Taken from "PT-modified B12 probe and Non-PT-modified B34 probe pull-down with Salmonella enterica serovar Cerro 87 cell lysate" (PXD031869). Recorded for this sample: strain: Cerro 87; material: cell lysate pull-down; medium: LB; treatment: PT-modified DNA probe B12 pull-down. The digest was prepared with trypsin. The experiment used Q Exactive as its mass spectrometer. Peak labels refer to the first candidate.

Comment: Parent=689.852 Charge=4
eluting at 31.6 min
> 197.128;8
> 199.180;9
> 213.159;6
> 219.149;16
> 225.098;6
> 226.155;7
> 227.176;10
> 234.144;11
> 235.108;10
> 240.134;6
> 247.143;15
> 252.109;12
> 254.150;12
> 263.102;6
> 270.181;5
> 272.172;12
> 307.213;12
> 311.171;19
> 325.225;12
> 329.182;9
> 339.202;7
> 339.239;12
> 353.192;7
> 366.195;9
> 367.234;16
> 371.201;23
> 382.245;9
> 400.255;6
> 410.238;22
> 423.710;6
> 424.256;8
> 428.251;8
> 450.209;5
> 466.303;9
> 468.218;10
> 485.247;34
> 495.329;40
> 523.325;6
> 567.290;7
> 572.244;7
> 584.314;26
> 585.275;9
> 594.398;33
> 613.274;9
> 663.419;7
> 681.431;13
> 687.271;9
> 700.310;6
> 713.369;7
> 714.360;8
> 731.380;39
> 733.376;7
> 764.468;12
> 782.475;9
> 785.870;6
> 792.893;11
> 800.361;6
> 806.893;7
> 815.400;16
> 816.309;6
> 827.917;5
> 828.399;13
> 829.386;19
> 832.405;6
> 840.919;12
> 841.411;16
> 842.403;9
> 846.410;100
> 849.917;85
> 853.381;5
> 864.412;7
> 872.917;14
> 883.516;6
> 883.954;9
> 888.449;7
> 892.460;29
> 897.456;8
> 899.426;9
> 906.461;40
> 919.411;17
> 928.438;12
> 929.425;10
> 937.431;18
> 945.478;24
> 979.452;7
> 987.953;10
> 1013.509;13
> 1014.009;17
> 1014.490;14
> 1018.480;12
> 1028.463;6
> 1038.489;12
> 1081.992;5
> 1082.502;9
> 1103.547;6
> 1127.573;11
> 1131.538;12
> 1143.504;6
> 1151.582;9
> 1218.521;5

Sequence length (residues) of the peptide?
25 amino acid residues.

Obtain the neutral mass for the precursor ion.
Computed: 2755.379 Da. Method: (m/z − 1.00728) × 4.

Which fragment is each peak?
234.144 (y2), 371.201 (y3), 485.247 (y4), 584.314 (y5), 731.380 (y6), 366.195 (y6(2+)), 846.410 (y7), 423.710 (y7(2+)), 945.478 (y8), 815.400 (y14(2+)), 872.917 (y15(2+)), 937.431 (y16(2+)), 987.953 (y17(2+)), 1038.489 (y18(2+)), 1081.992 (y19(2+)), 1131.538 (y20(2+)), 226.155 (b2), 325.225 (b3), 382.245 (b4), 495.329 (b5), 594.398 (b6), 681.431 (b7), 782.475 (b8), 883.516 (b9), 792.893 (b15(2+)), 849.917 (b16(2+)), 906.461 (b17(2+)), 1013.509 (b19(2+)), 353.192 (y3-H2O), 468.218 (y4-NH3), 567.290 (y5-NH3), 713.369 (y6-H2O), 714.360 (y6-NH3), 828.399 (y7-H2O), 829.386 (y7-NH3), 928.438 (y8-NH3), 806.893 (y14-NH3(2+)), 864.412 (y15-NH3(2+)), 979.452 (y17-NH3(2+)), 307.213 (b3-H2O), 663.419 (b7-H2O), 764.468 (b8-H2O), 840.919 (b16-H2O(2+)), 841.411 (b16-NH3(2+)), 897.456 (b17-H2O(2+)), 197.128 (internal PV), 213.159 (internal IV), 219.149 (internal FV-CO), 225.098 (internal HS), 235.108 (internal DF-CO), 247.143 (internal FV), 252.109 (internal NH), 254.150 (internal PVG), 263.102 (internal DF), 270.181 (internal VGI), 367.234 (internal PVGI), 466.303 (internal PVGIV), 1014.009 (b19(2+) 13C), 1082.502 (y19(2+) 13C)

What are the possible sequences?
KPVGIVSTTEDGERDNIVDFVNHSK
Posterior probability: 99%

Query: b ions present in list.
b2, b3, b4, b5, b6, b7, b8, b9, b15, b16, b17 and b19.

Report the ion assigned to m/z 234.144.
m/z 234.144 is assigned as y2, that is, the last 2 residues (SK), charge 1+.

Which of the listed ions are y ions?
y2, y3, y4, y5, y6, y7, y8, y14, y15, y16, y17, y18, y19 and y20.

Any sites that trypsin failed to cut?
Yes, 1: after R14.